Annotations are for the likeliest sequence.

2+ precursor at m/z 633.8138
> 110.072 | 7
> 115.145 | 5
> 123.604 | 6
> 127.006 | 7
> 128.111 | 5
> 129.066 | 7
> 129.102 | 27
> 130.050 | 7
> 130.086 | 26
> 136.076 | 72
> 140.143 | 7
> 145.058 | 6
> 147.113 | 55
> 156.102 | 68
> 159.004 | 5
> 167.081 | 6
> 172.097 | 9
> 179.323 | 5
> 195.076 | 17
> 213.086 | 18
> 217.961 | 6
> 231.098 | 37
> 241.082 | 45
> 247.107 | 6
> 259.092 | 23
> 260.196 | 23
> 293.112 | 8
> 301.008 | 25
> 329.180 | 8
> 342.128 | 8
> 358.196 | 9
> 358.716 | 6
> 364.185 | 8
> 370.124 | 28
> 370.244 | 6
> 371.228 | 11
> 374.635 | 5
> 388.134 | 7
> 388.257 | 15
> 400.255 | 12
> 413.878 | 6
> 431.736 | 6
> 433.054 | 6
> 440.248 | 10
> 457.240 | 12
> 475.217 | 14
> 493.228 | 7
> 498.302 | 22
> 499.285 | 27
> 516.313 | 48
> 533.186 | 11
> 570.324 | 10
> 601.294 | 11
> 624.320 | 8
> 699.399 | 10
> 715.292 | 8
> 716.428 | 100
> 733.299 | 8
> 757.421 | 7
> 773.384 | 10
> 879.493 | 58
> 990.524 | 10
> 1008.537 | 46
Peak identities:
* 147.113 = y1
* 260.196 = y2
* 388.257 = y3
* 516.313 = y4
* 716.428 = y5
* 358.716 = y5++
* 879.493 = y6
* 440.248 = y6++
* 1008.537 = y7
* 259.092 = b2
* 388.134 = b3
* 129.102 = y1-H2O
* 130.086 = y1-NH3
* 370.244 = y3-H2O
* 371.228 = y3-NH3
* 498.302 = y4-H2O
* 499.285 = y4-NH3
* 699.399 = y5-NH3
* 431.736 = y6-NH3++
* 990.524 = y7-H2O
* 241.082 = b2-H2O
* 370.124 = b3-H2O
* 533.186 = b4-H2O
* 733.299 = b5-H2O
* 231.098 = a2
* 293.112 = int EY
* 329.180 = int K(+72.02)Q
* 364.185 = int YK(+72.02)
* 457.240 = int K(+72.02)QQ
* 475.217 = int EYK(+72.02)-H2O
* 493.228 = int EYK(+72.02)
* 570.324 = int K(+72.02)QQI
* 136.076 = Y immonium
Suggested sequence: EEEYK(+72.02)QQIK, fairly high, 90%
Modified residues: lactylation on K5
Formula: C55H87N13O21
Calculated monoisotopic mass: 1265.6139 Da
Error: -0.7 ppm
Bond coverage: 7 of 8
Measured neutral mass: 1265.613 Da
Order not fixed by the main ion series: none

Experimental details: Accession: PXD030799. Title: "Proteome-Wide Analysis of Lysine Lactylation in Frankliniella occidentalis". Organism(s): Frankliniella sp. BIOUG14947-G11. Sample details: material: whole insect; extract: anti-lactyllysine immunoaffinity enrichment. Cleaved with trypsin. These are HCD spectra acquired on Q Exactive HF.